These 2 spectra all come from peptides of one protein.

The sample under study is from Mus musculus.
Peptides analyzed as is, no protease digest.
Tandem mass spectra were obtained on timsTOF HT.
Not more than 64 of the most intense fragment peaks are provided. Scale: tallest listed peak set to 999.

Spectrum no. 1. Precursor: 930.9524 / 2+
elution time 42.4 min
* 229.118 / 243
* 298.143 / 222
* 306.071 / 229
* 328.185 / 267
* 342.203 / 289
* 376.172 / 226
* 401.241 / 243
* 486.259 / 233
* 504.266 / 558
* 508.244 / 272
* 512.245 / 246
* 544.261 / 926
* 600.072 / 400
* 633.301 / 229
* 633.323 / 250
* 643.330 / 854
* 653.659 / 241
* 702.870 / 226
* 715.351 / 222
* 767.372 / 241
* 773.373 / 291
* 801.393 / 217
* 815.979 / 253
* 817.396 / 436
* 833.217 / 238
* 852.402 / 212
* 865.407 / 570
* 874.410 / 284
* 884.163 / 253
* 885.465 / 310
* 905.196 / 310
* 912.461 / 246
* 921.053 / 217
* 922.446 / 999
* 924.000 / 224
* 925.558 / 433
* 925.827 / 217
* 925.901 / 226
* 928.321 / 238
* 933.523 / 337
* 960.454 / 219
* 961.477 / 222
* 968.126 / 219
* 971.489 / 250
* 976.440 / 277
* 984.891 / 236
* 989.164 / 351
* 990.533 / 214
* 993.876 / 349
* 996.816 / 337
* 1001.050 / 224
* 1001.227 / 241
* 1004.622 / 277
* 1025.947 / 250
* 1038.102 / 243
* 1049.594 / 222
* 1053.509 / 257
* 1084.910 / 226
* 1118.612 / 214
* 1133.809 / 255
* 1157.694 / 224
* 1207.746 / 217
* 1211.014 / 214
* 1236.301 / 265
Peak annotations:
* 922.45 = precursor-NH3^2+
* 544.26 = b5
* 643.33 = b6
* 865.41 = b15^2+
* 504.27 = y4
* 885.47 = b8
* 342.20 = b3
* 874.41 = y15^2+
* 976.44 = y8
* 229.12 = b2
* 486.26 = y4-H2O
* 633.30 = y5
* 376.17 = y3
Peptide candidates:
1. IDLSDVELDDLEKDEL (confident, 99%)

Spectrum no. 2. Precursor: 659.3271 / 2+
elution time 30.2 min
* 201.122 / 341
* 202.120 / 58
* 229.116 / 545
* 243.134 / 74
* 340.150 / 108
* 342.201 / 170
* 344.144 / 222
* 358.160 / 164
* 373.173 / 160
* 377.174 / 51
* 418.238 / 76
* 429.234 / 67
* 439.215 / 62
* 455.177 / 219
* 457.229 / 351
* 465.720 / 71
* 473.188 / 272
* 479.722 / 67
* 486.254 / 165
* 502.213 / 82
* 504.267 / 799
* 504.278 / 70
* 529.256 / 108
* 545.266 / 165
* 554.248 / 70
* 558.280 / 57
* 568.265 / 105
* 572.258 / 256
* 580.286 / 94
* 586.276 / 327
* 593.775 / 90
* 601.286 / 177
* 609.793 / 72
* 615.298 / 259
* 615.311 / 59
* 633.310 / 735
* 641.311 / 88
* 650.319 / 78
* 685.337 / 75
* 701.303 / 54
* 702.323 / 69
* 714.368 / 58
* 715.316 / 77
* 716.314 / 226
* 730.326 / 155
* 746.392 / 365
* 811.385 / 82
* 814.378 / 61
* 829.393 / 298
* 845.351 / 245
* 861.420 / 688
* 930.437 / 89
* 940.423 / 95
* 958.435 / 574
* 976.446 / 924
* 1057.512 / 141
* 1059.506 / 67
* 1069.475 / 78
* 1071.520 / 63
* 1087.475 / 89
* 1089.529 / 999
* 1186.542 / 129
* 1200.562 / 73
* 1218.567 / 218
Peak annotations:
* 1089.53 = y9
* 976.45 = y8
* 504.27 = y4
* 633.31 = y5
* 861.42 = y7
* 958.44 = y8-H2O
* 229.12 = b2
* 746.39 = y6
* 457.23 = b4
* 201.12 = a2
* 473.19 = int. ELDD
* 615.30 = y5-H2O
* 572.26 = b5
* 344.14 = int. LDD
* 1218.57 = y10
* 601.29 = y10-NH3^2+
* 342.20 = b3
* 486.25 = y4-H2O
* 545.27 = y9^2+
* 358.16 = y3-H2O
* 373.17 = int. EKD
* 1057.51 = b9
* 1186.54 = b10
* 529.26 = b9^2+
* 593.78 = b10^2+
* 502.21 = int. EKDE
* 650.32 = precursor-H2O^2+
* 685.34 = b6
* 243.13 = y2-H2O
* 1200.56 = y10-H2O
* 609.79 = y10^2+
* 554.25 = b5-H2O
* 429.23 = a4
* 479.72 = y8-H2O^2+
* 1071.52 = y9-H2O
* 439.22 = b4-H2O
* 814.38 = b7
Peptide candidates:
1. VELDDLEKDEL (confident, 99%)

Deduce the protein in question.
Protein disulfide-isomerase A6 (Pdia6, Q922R8).

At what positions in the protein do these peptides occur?
IDLSDVELDDLEKDEL (425-440), VELDDLEKDEL (430-440).

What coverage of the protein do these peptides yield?
16 out of 440 residues (4%).